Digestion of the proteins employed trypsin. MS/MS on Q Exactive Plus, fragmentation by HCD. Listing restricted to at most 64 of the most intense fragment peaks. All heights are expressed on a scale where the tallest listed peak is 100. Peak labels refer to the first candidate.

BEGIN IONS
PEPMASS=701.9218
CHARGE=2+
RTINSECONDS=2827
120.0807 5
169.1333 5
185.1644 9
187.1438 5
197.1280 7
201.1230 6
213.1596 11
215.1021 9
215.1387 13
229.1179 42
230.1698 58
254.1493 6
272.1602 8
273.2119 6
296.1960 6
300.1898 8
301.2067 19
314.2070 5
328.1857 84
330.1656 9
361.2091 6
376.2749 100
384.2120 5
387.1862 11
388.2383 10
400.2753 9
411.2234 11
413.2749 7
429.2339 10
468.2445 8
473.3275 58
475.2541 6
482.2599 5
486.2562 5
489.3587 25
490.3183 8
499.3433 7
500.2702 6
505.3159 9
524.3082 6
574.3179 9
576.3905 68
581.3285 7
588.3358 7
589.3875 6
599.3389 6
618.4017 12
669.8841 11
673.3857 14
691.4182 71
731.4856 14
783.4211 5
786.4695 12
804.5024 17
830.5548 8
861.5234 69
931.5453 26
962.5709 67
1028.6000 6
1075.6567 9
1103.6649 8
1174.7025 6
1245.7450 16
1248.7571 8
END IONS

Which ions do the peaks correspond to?
376.2749: y1
489.3587: y2
576.3905: y3
691.4182: y4
804.5024: y5
861.5234: y6
962.5709: y7
1075.6567: y8
229.1179: b2
328.1857: b3
599.3389: b6
524.3082: b5-H2O
581.3285: b6-H2O
201.1230: a2
300.1898: a3
185.1644: int. VL-CO
187.1438: int. LT-CO
197.1280: int. LT-H2O
213.1596: int. VL
215.1021: int. DV
215.1387: int. LT
254.1493: int. LTG-H2O
272.1602: int. LTG
296.1960: int. VLT-H2O
314.2070: int. VLT
387.1862: int. TGLD
429.2339: int. DVLT
230.1698: intact tag

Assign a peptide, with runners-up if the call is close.
LDVLTGLDSIK[TMT6plex]
Conf.: secure
Other candidates: -

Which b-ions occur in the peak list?
b2, b3 and b6.

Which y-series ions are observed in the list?
y1, y2, y3, y4, y5, y6, y7 and y8.

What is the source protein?
Adenylosuccinate synthetase (purA, A0ABX6NJT5), residues 334 to 344.